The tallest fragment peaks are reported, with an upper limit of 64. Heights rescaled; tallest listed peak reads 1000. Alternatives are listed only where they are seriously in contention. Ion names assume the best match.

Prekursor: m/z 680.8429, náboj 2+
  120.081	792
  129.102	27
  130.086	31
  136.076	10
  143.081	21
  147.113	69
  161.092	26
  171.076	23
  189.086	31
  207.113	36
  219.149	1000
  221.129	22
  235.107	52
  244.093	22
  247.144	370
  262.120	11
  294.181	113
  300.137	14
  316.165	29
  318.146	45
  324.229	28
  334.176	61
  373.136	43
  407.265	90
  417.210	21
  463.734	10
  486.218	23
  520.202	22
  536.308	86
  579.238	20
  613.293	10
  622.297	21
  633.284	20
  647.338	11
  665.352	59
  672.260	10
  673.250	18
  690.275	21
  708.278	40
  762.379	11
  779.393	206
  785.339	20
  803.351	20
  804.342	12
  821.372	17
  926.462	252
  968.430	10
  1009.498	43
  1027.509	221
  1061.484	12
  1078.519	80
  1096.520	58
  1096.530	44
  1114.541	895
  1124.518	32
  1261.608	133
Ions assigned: a2 at 219.149, y9 at 1114.541, imm. F at 120.081, b2 at 247.144, y7 at 926.462, y8 at 1027.509, y6 at 779.393, y10 at 1261.608, y2 at 294.181, y3 at 407.265, y4 at 536.308, y1 at 147.113, b3 at 334.176, y5 at 665.352, FS internal at 235.107, y9-H2O at 1096.530, y8-H2O at 1009.498, NEE internal at 373.136, FS-CO internal at 207.113, y1-NH3 at 130.086, ST internal at 189.086, b3-H2O at 316.165, y1-H2O at 129.102, ST-CO internal at 161.092, NEEL internal at 486.218, ST-H2O internal at 171.076, FNEE internal at 520.202, NE internal at 244.093, b4-H2O at 417.210, y10-H2O(2+) at 622.297, y5-H2O at 647.338, FN internal at 262.120, y7(2+) at 463.734
Interpretation: VFSTFNEELFK
ID confidence: firm
Runners-up: nothing close
Theoretical neutral mass: 1359.6711 Da | Error: +0.1 ppm

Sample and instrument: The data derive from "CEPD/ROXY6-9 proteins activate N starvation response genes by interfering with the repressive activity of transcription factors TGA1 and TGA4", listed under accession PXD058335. Organism of origin: Arabidopsis thaliana. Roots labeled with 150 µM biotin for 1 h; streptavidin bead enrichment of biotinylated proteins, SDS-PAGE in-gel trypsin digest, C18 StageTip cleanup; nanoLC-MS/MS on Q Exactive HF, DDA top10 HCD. Sample conditions: strain: Col-0; material: root; treatment: biotin 150 µM, 1 h; extract: streptavidin pull-down of biotinylated proteins. The sample was digested using trypsin. Instrument of acquisition: Q Exactive HF. The software merged each recognised isotope cluster into one peak at charge 1.